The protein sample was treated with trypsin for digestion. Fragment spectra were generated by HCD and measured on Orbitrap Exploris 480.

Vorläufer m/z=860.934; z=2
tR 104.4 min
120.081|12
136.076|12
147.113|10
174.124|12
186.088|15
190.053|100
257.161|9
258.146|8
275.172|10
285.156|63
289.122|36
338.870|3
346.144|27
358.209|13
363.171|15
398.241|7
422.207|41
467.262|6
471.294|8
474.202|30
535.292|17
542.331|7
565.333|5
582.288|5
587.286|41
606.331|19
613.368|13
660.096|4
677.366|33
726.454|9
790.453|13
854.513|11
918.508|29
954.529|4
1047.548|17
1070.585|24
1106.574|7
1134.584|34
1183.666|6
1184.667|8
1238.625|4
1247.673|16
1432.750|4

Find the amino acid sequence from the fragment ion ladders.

Precursor at m/z 860.934 and 2+, hence neutral mass 1719.853 Da.

The y series is read from the C-terminus and starts from water plus a proton (19.018):
y1 147.113: +128.095 = K
y2 275.172: +128.059 = Q
y3 422.207: +147.035 = M(+15.99)
y4 535.292: +113.085 = L/I
y5 606.331: +71.039 = A
y6 677.366: +71.035 = A
y7 790.453: +113.087 = L/I
y(n) 918.508: +128.055 = tentatively Q, or A + G, order unknown
y(n) 1047.548: +129.040 = E
y(n) 1134.584: +87.036 = S
y(n) 1247.673: +113.089 = L/I
y(n) 1432.750: +185.077 = tentatively A + N, or G + Q, order unknown
Step from the final y ion to the whole peptide (MH+): 288.11 = an unresolved gap

We read the b series from the N-terminus, starting from a proton (1.007):
b1 190.053: +189.046 = M(+15.99) with the terminal +42.01
b2 289.122: +99.069 = V
b3 346.144: +57.022 = G
b4 474.202: +128.058 = Q
b5 587.286: +113.084 = L/I

Result: [Acetyl]-M[Oxidation]VGQLSE<gap 128.055>LAALM[Oxidation]QK, incomplete where a mass is shown. I and L are not distinguished.

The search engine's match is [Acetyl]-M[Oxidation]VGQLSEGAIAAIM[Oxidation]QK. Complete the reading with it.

The gap of 128.055 is GA, calculated 128.059.
Calculated mass 1719.854 Da; observed 1719.853 Da.

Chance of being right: 99%
Fragment matches: b(1) (190.053), int VGQ (285.156), y(3) (422.207), b(5) (587.286), b(2) (289.122), y(11) (1134.584), y(6) (677.366), b(4) (474.202), y(9) (918.508), b(3) (346.144), y(11)-CH4SO (1070.585), y(5) (606.331), y(10) (1047.548), y(4) (535.292), y(12) (1247.673), int GQ (186.088), y(6)-CH4SO (613.368), y(7) (790.453), y(3)-CH4SO (358.209), y(9)-CH4SO (854.513), y(2) (275.172), y(1) (147.113), y(7)-CH4SO (726.454), y(2)-H2O (257.161), y(2)-NH3 (258.146), y(4)-CH4SO (471.294), y(5)-CH4SO (542.331), int VGQL (398.241), y(12)-CH4SO (1183.666), y(14) (1432.750)